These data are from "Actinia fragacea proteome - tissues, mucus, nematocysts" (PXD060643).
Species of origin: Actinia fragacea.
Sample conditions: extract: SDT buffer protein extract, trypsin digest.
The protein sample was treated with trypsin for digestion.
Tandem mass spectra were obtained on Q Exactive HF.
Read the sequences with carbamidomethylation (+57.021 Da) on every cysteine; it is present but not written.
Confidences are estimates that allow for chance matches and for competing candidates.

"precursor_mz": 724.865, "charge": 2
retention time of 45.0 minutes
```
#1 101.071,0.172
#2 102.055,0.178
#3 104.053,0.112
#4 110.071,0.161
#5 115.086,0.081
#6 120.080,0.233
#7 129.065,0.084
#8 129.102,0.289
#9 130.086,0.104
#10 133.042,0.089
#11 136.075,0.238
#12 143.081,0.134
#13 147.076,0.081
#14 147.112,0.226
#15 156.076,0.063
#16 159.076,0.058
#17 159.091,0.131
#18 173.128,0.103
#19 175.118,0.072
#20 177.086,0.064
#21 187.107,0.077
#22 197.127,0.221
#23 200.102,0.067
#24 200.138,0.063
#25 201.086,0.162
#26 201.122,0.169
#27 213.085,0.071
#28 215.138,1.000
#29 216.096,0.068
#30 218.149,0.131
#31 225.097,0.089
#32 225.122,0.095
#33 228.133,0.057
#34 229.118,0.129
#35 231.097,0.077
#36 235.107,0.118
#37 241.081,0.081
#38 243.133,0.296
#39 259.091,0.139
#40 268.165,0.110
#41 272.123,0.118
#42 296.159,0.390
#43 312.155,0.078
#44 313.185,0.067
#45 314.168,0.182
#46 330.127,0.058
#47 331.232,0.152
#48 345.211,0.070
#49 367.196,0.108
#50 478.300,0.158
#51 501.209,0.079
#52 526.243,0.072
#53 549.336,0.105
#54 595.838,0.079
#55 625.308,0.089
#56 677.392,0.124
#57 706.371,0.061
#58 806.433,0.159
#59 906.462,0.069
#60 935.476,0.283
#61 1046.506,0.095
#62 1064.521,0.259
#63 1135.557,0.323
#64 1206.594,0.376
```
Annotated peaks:
101.071 Q immonium
102.055 a1
115.086 AA-CO internal
120.080 F immonium
129.102 y1-H2O
130.086 y1-NH3
143.081 AA internal
147.112 y1
200.102 QA internal
200.138 y2-H2O
201.086 AE internal
201.122 y2-NH3
215.138 a2
218.149 y2
225.122 b2-H2O
231.097 EE-CO internal
241.081 EE-H2O internal
243.133 b2
259.091 EE internal
272.123 AAE internal
296.159 b3-H2O
314.168 b3
330.127 AEE internal
331.232 y3
367.196 b4-H2O
478.300 y4
549.336 y5
677.392 y6
806.433 y7
935.476 y8
1046.506 y9-H2O
1064.521 y9
1135.557 y10
1206.594 y11
Putative IDs:
1) EIAAEEEQAFLAK (0.99)
Calculated monoisotopic mass: 1447.7195 Da | Matched intensity: 70% | Protein match: Dynein light intermediate chain (LOC116299666, A0A6P8I6Q0)